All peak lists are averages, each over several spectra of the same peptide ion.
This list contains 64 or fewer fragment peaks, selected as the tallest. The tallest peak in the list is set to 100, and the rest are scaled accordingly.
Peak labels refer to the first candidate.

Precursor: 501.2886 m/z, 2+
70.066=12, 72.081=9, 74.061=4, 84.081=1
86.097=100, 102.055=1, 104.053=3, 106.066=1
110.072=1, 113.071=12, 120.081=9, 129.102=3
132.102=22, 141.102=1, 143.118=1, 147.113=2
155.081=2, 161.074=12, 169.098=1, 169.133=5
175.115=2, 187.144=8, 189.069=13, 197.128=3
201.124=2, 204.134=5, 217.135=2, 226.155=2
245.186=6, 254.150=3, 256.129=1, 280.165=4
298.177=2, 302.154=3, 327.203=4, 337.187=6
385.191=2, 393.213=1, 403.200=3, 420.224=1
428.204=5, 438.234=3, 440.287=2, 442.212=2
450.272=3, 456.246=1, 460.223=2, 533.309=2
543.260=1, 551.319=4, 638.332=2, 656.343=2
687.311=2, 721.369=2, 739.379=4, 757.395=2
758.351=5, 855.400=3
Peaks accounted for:
  70.07 imm P
  72.08 imm V
  74.06 imm T
  86.10 imm L/I
  104.05 imm M
  132.10 y1
  155.08 internal GP
  161.07 a2
  169.13 internal PV-28
  189.07 b2
  197.13 internal PV
  201.12 internal VT
  245.19 y2
  254.15 internal GPV
  256.13 internal TGP
  280.17 internal PVT-18
  298.18 internal PVT
  302.15 b3
  385.19 b4-18
  403.20 b4
  442.21 b5-18
  460.22 b5
  638.33 b7-18
  656.34 b7
  739.38 b8-18
  757.40 b8
Sequence: GMLTGPVTIL
Conf.: near certain
Protein: 5-methyltetrahydropteroyltriglutamate--homocysteine methyltransferase (metE, P25665); Residues: 550-559; Taxon: Escherichia coli; Stretches of unproven order: G1-M2, P6-V7

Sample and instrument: This sample is of Escherichia coli origin. Ions fragmented via HCD.